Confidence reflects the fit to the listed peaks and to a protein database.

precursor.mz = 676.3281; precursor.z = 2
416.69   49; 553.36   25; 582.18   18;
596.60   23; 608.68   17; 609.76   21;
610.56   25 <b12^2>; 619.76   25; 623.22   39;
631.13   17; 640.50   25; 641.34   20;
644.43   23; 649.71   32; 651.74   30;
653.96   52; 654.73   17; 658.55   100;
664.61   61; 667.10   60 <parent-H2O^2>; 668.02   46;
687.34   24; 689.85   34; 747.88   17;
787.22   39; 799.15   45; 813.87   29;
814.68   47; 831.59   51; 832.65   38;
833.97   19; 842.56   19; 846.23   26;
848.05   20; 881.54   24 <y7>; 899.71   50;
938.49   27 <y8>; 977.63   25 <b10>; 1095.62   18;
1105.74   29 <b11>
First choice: SLAAAGYDVEKNN [confident]
Modified residues: none
Molecular formula: C57H90N16O22
Matched intensity: 15%
Cleavages seen: 5 of 12
Protein's organism: Mus musculus
Precursor neutral mass: 1350.642 Da

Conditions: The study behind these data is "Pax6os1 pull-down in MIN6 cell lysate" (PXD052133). The sample originates from Mus musculus. Streptavidin-aptamer tagged RNA bait on streptavidin beads, incubated with SILAC MIN6 lysate (heavy: Pax6os1; light: Slc16a1 3' UTR control), biotin elution; Orbitrap Fusion LC-MS/MS. The sample: strain: MIN6; material: cell lysate; treatment: RNA pull-down; bait: Pax6os1 (heavy) mixed with Slc16a1 3' UTR control (light). Digestion: trypsin. The instrument was Orbitrap Fusion, and the fragmentation method was CID. Fragments were measured at unit resolution, so match them within 0.5 m/z.